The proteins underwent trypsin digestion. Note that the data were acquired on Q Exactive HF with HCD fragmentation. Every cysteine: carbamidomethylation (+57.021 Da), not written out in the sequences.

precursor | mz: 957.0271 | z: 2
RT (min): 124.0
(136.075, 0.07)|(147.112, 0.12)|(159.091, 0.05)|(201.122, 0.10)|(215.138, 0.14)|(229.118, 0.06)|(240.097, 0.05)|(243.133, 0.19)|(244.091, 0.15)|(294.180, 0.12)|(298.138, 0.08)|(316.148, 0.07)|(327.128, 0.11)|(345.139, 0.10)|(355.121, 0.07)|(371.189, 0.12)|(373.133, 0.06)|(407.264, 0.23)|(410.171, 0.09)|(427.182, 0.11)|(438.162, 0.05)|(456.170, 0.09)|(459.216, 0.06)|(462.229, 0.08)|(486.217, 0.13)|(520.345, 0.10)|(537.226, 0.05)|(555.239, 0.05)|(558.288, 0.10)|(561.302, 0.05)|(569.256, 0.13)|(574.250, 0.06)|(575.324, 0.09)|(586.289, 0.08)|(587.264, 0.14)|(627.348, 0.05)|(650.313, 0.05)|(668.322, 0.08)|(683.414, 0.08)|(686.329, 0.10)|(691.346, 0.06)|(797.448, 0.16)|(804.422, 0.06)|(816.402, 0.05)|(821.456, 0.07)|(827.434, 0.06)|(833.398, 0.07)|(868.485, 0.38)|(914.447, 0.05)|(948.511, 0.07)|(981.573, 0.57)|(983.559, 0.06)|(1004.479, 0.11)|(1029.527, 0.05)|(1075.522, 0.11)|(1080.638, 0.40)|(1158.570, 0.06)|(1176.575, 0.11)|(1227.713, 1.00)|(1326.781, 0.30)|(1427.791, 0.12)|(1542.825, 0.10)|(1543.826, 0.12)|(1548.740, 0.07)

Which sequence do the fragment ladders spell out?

The precursor sits at m/z 957.0271 with charge 2+, so the neutral mass is 1912.040 Da.

In the y series, reading runs from the C-terminus and begins at water plus a proton (19.018):
y1 147.112: +128.094 = K
y2 294.180: +147.068 = F
y3 407.264: +113.084 = L/I
y4 520.345: +113.081 = L/I
y5 683.414: +163.069 = Y
y6 797.448: +114.034 = N
y7 868.485: +71.037 = A
y8 981.573: +113.088 = L/I
y9 1080.638: +99.065 = V
y10 1227.713: +147.075 = F
y11 1326.781: +99.068 = V
The last y ion falls 586.27 short of MH+, which corresponds to unidentified residues

In the b series, reading runs from the N-terminus and begins at a proton (1.007):
b2 243.133: +242.126 = maybe E + L/I, or K + N; order not shown
b3 371.189: +128.056 = Q
b4 486.217: +115.028 = D
b5 587.264: +101.047 = T
b6 686.329: +99.065 = V
b7 833.398: +147.069 = F

What the steps support is {242.126}QDTVFVLANYLLFK; they leave the rest open. Leu and Ile weigh the same, so both are written L.

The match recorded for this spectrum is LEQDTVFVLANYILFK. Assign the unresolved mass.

242.126 = LE (calculated 242.127)
The whole peptide comes to 1912.035 Da, against 1912.040 measured.

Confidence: 0.99
Interpreted peaks:
136.075	Imm-Y
147.112	y1
201.122	internal TV
215.138	a2
243.133	b2
244.091	internal QD
294.180	y2
298.138	internal DTV-H2O
316.148	internal DTV
327.128	internal QDT-H2O
345.139	internal QDT
355.121	internal EQD-H2O
371.189	b3
373.133	internal EQD
407.264	y3
462.229	internal LANY
486.217	b4
520.345	y4
569.256	b5-H2O
587.264	b5
668.322	b6-H2O
683.414	y5
686.329	b6
797.448	y6
827.434	y14-NH3^2
833.398	b7
868.485	y7
914.447	b8-H2O
948.511	precursor-NH3^2
981.573	y8
1080.638	y9
1227.713	y10
1326.781	y11
1542.825	y13
1543.826	y13 isotope